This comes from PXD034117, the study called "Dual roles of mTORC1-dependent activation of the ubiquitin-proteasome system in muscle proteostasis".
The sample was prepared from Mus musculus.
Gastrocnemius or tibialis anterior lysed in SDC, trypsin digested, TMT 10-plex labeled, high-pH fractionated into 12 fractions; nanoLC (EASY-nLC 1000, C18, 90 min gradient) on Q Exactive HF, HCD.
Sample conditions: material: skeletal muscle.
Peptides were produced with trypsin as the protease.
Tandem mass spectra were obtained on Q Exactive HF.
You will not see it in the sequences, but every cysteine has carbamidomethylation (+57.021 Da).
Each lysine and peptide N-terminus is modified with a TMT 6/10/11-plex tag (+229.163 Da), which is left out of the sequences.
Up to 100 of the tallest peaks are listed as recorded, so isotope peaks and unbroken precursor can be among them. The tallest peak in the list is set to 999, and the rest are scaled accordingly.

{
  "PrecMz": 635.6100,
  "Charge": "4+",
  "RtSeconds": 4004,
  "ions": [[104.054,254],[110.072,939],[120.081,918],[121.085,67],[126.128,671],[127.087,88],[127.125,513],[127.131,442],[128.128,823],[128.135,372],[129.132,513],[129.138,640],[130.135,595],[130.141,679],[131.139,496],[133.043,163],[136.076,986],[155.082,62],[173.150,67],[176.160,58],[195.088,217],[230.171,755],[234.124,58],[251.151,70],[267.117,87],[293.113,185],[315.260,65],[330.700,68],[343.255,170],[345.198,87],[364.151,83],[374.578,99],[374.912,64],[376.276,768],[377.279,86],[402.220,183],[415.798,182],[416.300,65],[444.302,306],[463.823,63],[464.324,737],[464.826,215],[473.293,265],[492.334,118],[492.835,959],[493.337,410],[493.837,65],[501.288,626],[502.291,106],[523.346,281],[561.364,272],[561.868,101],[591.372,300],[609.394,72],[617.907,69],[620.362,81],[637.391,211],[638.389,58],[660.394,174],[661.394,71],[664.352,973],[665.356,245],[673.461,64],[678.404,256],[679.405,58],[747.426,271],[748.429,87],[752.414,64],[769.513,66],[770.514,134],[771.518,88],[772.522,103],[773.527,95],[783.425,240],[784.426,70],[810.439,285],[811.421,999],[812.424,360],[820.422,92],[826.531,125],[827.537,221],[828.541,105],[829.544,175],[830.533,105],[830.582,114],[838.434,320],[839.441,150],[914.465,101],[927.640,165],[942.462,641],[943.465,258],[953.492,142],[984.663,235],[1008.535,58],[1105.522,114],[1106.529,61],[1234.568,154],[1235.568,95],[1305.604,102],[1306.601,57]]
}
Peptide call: DGVYFMYEALHGPPKK (99%)
Formula: C111[13C]12H186N23[15N]3O29S
Error: +7.7 ppm
Intensity explained: 79%
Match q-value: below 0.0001
Observed mass: 2538.411 Da
Assigned peaks:
104.054: imm M
110.072: imm H
120.081: imm F
121.085: imm F 13C
126.128: reporter ion
127.087: internal GP-CO
127.125: reporter ion
127.131: reporter ion
128.128: reporter ion
128.135: reporter ion
129.132: reporter ion
129.138: reporter ion
130.135: reporter ion
130.141: reporter ion
131.139: reporter ion
136.076: imm Y
155.082: internal GP
195.088: internal HG
230.171: whole tag
251.151: internal LH
293.113: internal YE
345.198: b1
364.151: internal YEA
374.578: y6+++
374.912: y6+++ 13C
376.276: y1
377.279: y1 13C
402.220: b2
415.798: y3++
416.300: y3++ 13C
464.324: y4++
464.826: y4++ 13C
473.293: a3
492.835: y5++
493.337: y5++ 13C
493.837: y5++ 13C2
501.288: b3
502.291: b3 13C
561.364: y6++
561.868: y6++ 13C
609.394: y7-NH3++
617.907: y7++
664.352: b4
665.356: b4 13C
783.425: a5
784.426: a5 13C
811.421: b5
812.424: b5 13C
830.582: y3
914.465: a6
927.640: y4
942.462: b6
943.465: b6 13C
984.663: y5
1105.522: b7
1106.529: b7 13C
1234.568: b8
1235.568: b8 13C
1305.604: b9
1306.601: b9 13C